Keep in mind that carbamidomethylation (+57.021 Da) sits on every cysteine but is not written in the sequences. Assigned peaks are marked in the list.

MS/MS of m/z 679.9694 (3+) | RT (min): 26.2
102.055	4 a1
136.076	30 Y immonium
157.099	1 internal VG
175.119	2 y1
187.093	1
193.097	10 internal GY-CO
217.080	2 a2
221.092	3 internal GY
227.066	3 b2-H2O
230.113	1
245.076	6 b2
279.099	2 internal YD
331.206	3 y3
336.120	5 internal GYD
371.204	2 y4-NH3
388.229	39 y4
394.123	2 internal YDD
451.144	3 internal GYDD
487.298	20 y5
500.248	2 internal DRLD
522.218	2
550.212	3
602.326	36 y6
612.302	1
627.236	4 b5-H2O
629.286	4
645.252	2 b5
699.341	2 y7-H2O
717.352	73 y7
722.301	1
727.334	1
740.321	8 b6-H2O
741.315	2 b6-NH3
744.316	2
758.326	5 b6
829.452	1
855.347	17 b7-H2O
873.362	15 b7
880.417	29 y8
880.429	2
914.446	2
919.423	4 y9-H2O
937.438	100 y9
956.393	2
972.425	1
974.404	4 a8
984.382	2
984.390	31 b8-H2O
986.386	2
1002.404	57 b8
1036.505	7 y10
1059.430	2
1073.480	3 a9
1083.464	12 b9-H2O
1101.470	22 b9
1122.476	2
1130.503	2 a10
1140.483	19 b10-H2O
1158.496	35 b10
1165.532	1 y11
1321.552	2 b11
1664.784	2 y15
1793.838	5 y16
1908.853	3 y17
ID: EDEDRLDEVGYDDVGGVR (very high)
Modified residues: none | Chemical formula: C83H128N24O36 | Calculated mass: 2036.8923 Da | Precursor mass error: -2.9 ppm | Matched intensity: 95% | Bond coverage: 15 of 17 | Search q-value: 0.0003 | Measured neutral mass: 2036.886 Da

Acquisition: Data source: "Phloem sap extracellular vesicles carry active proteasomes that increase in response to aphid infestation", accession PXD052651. The origin of the sample is Cucumis melo var. momordica. The study characterises the proteome of extracellular vesicles isolated from melon phloem sap and asks how it changes in response to aphid infestation. Vesicle samples from aphid-infested and non-infested plants were analysed; each run holds two pooled samples, with two runs per condition. The sample: material: phloem sap extracellular vesicles. Protein digestion was performed with trypsin. The measurements were made on TripleTOF 5600.